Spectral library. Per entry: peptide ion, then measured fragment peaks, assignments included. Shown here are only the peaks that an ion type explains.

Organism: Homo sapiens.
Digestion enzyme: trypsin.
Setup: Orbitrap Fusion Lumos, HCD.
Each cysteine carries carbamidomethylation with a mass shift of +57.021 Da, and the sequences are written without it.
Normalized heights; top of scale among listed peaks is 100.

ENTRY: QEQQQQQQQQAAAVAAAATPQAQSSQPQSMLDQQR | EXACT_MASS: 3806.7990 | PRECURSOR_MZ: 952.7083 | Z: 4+
      m/z    height Annotation
-----------------------------
  171.112         3 internal AV
  175.118         6        y1
  198.123         3 internal PQ-CO
  200.102         5 internal QA
  214.118         5 internal AAA
  226.118        22 internal PQ
  240.097         9    b2-H2O
  242.150         5 internal AAV
  257.124        13 internal QQ
  258.108         3        b2
  271.140         3 internal QAA
  285.155         3 internal AAAA
  297.155        14 internal PQA
  303.178         4        y2
  313.188         5 internal AAAV
  315.167         3 internal AAAT
  328.161         3 internal QQA
  342.177         3 internal QAAA
  368.156        13    b3-H2O
  369.142         8    b3-NH3
  385.182        10 internal QQQ
  386.169         8        b3
  398.204         3 internal ATPQ
  425.215        15 internal PQAQ
  431.236        24        y3
  496.218        11    b4-H2O
  497.204         9    b4-NH3
  512.247         5 internal PQAQS
  513.244         9 internal QQQQ
  514.231         9        b4
  546.263        13        y4
  551.770        14      y9++
  624.276        11    b5-H2O
  625.266        12    b5-NH3
  642.290        20        b5
  659.344        12        y5
  752.335         7    b6-H2O
  753.324         9    b6-NH3
  770.347        11        b6
  790.389         7        y6
  877.421        23        y7
  880.399         5    b7-H2O
  881.389         8    b7-NH3
  898.408        12        b7
  914.938        11     y16++
  915.436        15 y16++ isotope
  988.462         3    y8-NH3
 1005.481         6        y8
 1008.461         4    b8-H2O
 1009.443         5    b8-NH3
 1026.466         9        b8
 1085.511         5    y9-NH3
 1102.534       100        y9
 1137.499         5    b9-NH3
 1154.518         7        b9
 1213.574         4   y10-NH3
 1230.589         8       y10
 1282.581         4       b10
 1317.628        11       y11
 1404.658        16       y12
 1532.718         8       y13
 1603.748         9       y14
 1828.865         9       y16
Confidence in the match: near certain, 99%